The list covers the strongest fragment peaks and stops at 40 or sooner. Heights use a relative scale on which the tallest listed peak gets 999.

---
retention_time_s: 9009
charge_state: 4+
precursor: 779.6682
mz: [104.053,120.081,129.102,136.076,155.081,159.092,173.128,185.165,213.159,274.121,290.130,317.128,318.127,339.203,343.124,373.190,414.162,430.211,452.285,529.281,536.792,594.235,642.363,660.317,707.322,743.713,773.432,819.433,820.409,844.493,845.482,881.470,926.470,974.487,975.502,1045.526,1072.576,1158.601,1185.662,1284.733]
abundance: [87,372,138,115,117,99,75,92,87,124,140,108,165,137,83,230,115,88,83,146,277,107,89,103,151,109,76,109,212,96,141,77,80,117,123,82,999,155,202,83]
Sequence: MWFEILPGLAIMGVC(+57.02)LVIPGVSTAYIHK - very likely
Calculated monoisotopic mass: 3114.6472 Da
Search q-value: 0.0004
Source protein: NADH dehydrogenase [ubiquinone] 1 alpha subcomplex subunit 1 (Ndufa1, O35683)
Precursor neutral mass: 3114.644 Da
Residues the ladder does not order: M1-W2, F3-E4, P7-G8, L9-A10, I11-L16, P19-V21, S22-K28
Fragment annotation: y(7)+ (819.433); y(10)+ (1072.576); y(10)++ (536.792); y(11)+ (1185.662); y(12)+ (1284.733); b(2)+ (318.127); b(4)+ (594.235); b(5)+ (707.322); b(6)+ (820.409); b(8)+ (974.487); b(10)+ (1158.601); y(1)-H2O+ (129.102); a(2)+ (290.130); int PG (155.081); int LV-CO (185.165); int LV (213.159); int C(+57.02)L (274.121); int GVC(+57.02) (317.128); int PGLA (339.203); int VC(+57.02)L (373.190); int GVC(+57.02)L (430.211); int PGLAI (452.285); immonium M (104.053); immonium F (120.081); immonium Y (136.076); immonium W (159.092)

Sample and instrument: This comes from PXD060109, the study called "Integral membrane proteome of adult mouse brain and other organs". The sample was obtained from Mus musculus. The sample: genotype: wild type; material: heart; extract: integral membrane fraction (carbonate-extracted); time: adult. enzyme=trypsin.